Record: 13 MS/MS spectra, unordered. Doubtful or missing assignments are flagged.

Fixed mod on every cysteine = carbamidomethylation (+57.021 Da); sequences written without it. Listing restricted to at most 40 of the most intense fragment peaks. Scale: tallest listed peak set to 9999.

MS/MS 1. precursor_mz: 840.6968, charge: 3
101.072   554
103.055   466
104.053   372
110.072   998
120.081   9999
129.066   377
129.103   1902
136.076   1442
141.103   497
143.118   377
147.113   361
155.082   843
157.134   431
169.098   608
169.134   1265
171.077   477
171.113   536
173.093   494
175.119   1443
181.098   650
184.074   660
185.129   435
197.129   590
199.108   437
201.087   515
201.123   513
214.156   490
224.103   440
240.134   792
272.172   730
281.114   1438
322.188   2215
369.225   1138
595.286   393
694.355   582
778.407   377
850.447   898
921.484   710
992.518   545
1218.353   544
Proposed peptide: RDS(+79.97)DDDDFDGPVLAAGVVSADFR picked at isotope +1 (prob. 0.90)
Fragment matches:
101.072: internal AG-CO
120.081: immonium F
129.066: internal AG
155.082: internal GP
157.134: internal LA-CO
169.134: internal PV-CO
175.119: y1
185.129: internal LA
197.129: internal PV
322.188: y2
595.286: y5
694.355: y6
850.447: y8
921.484: y9
992.518: y10
1218.353: b10

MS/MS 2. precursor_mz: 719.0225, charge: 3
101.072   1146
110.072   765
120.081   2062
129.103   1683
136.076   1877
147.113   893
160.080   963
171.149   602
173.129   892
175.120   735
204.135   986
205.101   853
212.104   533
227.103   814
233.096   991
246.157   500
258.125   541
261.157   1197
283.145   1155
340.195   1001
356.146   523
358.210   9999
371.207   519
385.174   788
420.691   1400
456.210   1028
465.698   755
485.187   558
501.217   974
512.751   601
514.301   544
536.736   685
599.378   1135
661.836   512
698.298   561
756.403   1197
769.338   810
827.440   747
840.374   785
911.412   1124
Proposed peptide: MTPEEEAAAAAALAAGGGAGVPGGK picked at isotope +1 (prob. 0.90)
Fragment matches:
129.103: y1-H2O
147.113: y1
204.135: y2
205.101: a2
212.104: internal PGG
233.096: b2
261.157: y3
356.146: internal PEE
358.210: y4
485.187: internal PEEE
514.301: y6
756.403: y10
827.440: y11

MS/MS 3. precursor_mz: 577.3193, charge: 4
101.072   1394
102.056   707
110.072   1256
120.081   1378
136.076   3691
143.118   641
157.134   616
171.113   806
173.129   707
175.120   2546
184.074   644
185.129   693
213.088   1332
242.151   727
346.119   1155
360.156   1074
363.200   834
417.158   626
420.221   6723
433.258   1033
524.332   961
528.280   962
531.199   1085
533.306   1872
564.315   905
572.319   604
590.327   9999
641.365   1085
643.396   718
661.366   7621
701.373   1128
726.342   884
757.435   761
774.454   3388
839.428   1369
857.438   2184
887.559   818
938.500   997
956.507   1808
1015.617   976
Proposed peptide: YRIPLNQSLSGNLFHFLER picked at isotope +2 (prob. 0.75)
Fragment matches:
101.072: immonium Q
102.056: immonium E
110.072: immonium H
120.081: immonium F
136.076: immonium Y
175.120: y1
433.258: b3
564.315: y4
572.319: precursor-H2O++++
643.396: b5
701.373: y5
757.435: b6

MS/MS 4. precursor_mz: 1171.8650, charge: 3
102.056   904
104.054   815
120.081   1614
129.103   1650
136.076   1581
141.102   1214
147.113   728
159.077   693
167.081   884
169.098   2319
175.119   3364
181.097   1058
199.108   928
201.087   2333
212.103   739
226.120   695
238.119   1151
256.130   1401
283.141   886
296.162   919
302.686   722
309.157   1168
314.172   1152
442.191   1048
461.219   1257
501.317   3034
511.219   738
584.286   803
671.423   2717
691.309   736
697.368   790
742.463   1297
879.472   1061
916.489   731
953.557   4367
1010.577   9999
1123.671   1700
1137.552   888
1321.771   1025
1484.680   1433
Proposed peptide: SENPRIS(+79.97)IEESMEPASADS(+79.97)PTLGPNAGLGGLVR picked at isotope +2 (prob. 0.65); or SENPRIS(+79.97)IEESMEPAS(+79.97)ADSPTLGPNAGLGGLVR picked at isotope +2 (prob. 0.15); or SENPRISIEES(+79.97)MEPASADS(+79.97)PTLGPNAGLGGLVR picked at isotope +2 (prob. 0.05)
Fragment matches under the best match:
102.056: immonium E
104.054: immonium M
141.102: internal PA-CO
159.077: internal AS
169.098: internal PA
175.119: y1
181.097: internal PT-H2O
199.108: internal PT
212.103: internal NP
238.119: internal PAS-H2O
256.130: internal PAS
283.141: internal PNA
501.317: y5
584.286: b5
671.423: y7
697.368: b6
742.463: y8
879.472: b8-H3PO4
916.489: y20-H3PO4++
953.557: y10
1010.577: y11
1123.671: y12
1137.552: b10-H3PO4
1321.771: y14
1484.680: b13-H3PO4

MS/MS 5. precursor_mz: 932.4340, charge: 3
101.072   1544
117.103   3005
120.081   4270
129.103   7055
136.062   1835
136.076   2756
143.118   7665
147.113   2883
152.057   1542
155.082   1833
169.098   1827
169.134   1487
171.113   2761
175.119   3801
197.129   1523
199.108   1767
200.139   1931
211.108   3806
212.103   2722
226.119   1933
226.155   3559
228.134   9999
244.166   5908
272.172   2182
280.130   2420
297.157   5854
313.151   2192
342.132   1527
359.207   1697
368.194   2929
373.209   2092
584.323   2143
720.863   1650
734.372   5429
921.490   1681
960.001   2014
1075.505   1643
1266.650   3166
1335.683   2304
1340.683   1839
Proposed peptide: VQSAPNT(+79.97)PGFGPKS(+79.97)PTFSQYALSPR picked at isotope +1 (prob. 0.70); or VQS(+79.97)APNTPGFGPKS(+79.97)PTFSQYALSPR picked at isotope +1 (prob. 0.15)
Fragment matches under the best match:
101.072: immonium Q
120.081: immonium F
136.076: immonium Y
155.082: internal PG
169.098: internal AP
171.113: internal PT-CO
175.119: y1
199.108: internal PT
200.139: a2
211.108: b2-NH3
212.103: internal PN
226.155: internal PK
228.134: b2
272.172: y2
297.157: b3-H2O
359.207: y3
368.194: b4-H2O
584.323: internal PGFGPK
921.490: y8
960.001: y18-H3PO4++
1266.650: y11
1335.683: y12-H3PO4

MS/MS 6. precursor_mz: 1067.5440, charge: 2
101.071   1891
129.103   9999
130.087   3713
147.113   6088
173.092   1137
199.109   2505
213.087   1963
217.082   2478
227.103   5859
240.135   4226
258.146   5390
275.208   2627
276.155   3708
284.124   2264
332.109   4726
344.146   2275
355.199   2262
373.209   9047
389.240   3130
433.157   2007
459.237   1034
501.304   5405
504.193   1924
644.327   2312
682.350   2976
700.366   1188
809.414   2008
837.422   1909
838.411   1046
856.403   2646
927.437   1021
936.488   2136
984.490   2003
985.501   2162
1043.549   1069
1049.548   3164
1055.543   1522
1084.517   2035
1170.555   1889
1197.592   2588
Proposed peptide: LGQSGKEHVLSTYNTELEK picked at isotope +1 (prob. 0.90)
Fragment matches:
101.071: immonium Q
129.103: y1-H2O
130.087: y1-NH3
147.113: y1
258.146: y2-H2O
276.155: y2
389.240: y3
682.350: b7-H2O
700.366: b7
837.422: b8
936.488: b9
1084.517: y9
1197.592: y10

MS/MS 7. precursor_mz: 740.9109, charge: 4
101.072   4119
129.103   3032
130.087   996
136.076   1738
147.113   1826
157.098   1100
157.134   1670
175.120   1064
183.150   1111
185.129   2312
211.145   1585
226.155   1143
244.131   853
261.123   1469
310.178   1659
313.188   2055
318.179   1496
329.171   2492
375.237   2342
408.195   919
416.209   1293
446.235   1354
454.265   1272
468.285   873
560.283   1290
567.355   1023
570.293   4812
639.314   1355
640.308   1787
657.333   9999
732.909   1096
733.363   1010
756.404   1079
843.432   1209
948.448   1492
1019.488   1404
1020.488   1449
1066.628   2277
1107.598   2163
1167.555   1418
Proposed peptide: VGSPIIPKPVADKEVSGDVNLSVPNGANGK picked at isotope +2 (prob. 0.85); or VGSPIIPKPVADKEVSGDVN(+0.98)LSVPNGANGK picked at isotope +1 (prob. 0.05)
Fragment matches under the best match:
129.103: a2
130.087: y1-NH3
147.113: y1
157.098: b2
183.150: internal PI-CO
211.145: internal PI
226.155: internal PK
244.131: b3
318.179: y3
329.171: y7++
446.235: y5
454.265: b5
560.283: y6
567.355: b6
640.308: y7-NH3
657.333: y7
756.404: y8
843.432: y9

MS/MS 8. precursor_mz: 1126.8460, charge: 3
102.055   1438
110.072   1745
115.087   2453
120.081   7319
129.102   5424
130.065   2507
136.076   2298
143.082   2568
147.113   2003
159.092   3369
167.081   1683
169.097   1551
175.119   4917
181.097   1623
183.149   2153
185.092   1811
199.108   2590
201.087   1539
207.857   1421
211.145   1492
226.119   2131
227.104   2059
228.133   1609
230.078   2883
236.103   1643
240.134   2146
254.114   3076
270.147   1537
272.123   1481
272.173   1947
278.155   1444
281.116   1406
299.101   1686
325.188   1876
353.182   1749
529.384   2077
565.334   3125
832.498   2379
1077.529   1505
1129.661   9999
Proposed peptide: NDSTSPSMGGSLSDSWTS(+79.97)PSSVPTVSTDIIKR picked at isotope +2 (prob. 0.15); or NDSTS(+79.97)PSMGGSLSDSWTSPSSVPTVSTDIIKR picked at isotope +2 (prob. 0.10); or NDSTSPSMGGSLSDSWTSPS(+79.97)SVPTVSTDIIKR picked at isotope +2 (prob. 0.05); or NDSTSPSMGGSLSDSWTSPSS(+79.97)VPTVSTDIIKR picked at isotope +2 (prob. 0.05)
Fragment matches under the best match:
159.092: immonium W
175.119: y1
230.078: b2
254.114: internal SPS-H2O
272.123: internal SPS
299.101: b3-H2O
529.384: y4
565.334: y10++
832.498: y7
1129.661: y10

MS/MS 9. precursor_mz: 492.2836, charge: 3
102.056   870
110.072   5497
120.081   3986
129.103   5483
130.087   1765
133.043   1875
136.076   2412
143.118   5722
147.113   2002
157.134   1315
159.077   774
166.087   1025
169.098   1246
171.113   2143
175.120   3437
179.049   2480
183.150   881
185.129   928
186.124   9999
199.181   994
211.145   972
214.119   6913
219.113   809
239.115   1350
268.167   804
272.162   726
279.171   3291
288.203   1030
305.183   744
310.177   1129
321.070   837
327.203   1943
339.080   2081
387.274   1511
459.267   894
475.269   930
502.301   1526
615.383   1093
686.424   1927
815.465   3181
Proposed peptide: KSALASLHTFLSAK picked at isotope +1 (prob. 0.30)
Fragment matches:
110.072: immonium H
120.081: immonium F
129.103: y1-H2O
130.087: y1-NH3
147.113: y1
305.183: y3
327.203: b7-H2O++

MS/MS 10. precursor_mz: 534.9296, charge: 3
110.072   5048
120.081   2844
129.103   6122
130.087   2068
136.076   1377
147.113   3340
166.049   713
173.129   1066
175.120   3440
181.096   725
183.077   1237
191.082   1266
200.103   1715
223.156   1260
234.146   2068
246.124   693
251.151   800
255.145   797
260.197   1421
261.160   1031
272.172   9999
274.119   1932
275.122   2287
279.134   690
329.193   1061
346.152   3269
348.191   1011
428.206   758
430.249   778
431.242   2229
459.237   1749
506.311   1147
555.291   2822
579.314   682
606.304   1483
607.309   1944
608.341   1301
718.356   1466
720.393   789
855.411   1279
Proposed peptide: AQLSSPYHYPEGPR picked at isotope +1 (prob. 0.99)
Fragment matches:
110.072: immonium H
136.076: immonium Y
175.120: y1
183.077: b2-NH3
200.103: b2
255.145: y2-NH3
272.172: y2
329.193: y3
428.206: y7++
555.291: y5
718.356: y6
855.411: y7

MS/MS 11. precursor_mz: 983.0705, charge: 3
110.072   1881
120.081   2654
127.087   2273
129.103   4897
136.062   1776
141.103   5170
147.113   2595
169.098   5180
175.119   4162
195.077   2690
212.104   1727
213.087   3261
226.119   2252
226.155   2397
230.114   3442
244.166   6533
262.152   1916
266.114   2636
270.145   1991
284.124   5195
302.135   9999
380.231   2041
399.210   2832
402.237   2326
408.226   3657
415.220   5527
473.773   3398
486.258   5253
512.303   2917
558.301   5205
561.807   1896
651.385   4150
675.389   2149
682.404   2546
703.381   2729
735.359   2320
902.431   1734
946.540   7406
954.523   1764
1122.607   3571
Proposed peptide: DGSGEDTAS(+79.97)IDSDFPPTHSDFSQAPSAK picked at isotope +1 (prob. 0.10); or DGS(+79.97)GEDTASIDSDFPPTHSDFSQAPSAK picked at isotope +1 (prob. 0.10); or DGSGEDT(+79.97)ASIDSDFPPTHSDFSQAPSAK picked at isotope +1 (prob. 0.10); or DGSGEDTASIDSDFPPTHSDFS(+79.97)QAPSAK picked at isotope +1 (prob. 0.05)
Fragment matches under the best match:
110.072: immonium H
120.081: immonium F
129.103: y1-H2O
147.113: y1
402.237: y4
735.359: y14++

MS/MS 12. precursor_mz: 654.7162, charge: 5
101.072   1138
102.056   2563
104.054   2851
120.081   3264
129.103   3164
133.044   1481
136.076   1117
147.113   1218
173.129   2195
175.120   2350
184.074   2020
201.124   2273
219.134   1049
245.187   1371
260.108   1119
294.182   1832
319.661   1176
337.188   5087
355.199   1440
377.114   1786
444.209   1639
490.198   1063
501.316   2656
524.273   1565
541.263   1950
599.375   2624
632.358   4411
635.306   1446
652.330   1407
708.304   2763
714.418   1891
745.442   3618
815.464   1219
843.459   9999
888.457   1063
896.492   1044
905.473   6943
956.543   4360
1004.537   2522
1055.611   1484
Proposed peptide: KEDAPPPPPHGDKTPWQVFMETMQTEFK picked at isotope +1 (prob. 0.85)
Fragment matches:
101.072: immonium Q
102.056: immonium E
104.054: immonium M
120.081: immonium F
129.103: y1-H2O
147.113: y1
294.182: y2
319.661: b6++
444.209: b4
524.273: y4
541.263: b5
635.306: y5-NH3
652.330: y5

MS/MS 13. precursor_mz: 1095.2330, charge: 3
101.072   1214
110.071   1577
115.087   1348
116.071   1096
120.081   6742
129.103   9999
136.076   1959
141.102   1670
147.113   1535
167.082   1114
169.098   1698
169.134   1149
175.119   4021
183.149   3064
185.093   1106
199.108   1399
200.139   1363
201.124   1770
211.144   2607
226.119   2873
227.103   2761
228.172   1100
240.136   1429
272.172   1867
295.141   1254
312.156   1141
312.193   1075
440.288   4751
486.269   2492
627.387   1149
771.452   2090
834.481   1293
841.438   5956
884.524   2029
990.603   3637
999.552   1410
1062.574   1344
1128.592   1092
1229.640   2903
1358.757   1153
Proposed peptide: ADLPEPES(+79.97)PKALATDPIVKTEDIGSPLLER picked at isotope +2 (prob. 0.40); or ADLPEPESPKALAT(+79.97)DPIVKTEDIGSPLLER picked at isotope +2 (prob. 0.15)
Fragment matches under the best match:
175.119: y1
627.387: y5
884.524: y8
999.552: y9
1128.592: y10
1229.640: y11

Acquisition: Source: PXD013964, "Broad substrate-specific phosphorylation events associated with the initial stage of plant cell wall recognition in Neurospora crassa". Source species: Neurospora crassa. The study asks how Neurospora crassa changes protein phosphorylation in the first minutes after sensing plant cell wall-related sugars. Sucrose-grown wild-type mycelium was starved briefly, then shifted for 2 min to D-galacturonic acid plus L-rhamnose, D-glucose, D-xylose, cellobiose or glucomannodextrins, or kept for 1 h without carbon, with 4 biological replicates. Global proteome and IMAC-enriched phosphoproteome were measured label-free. Peptides were produced with trypsin as the protease. Spectrometer: Q Exactive.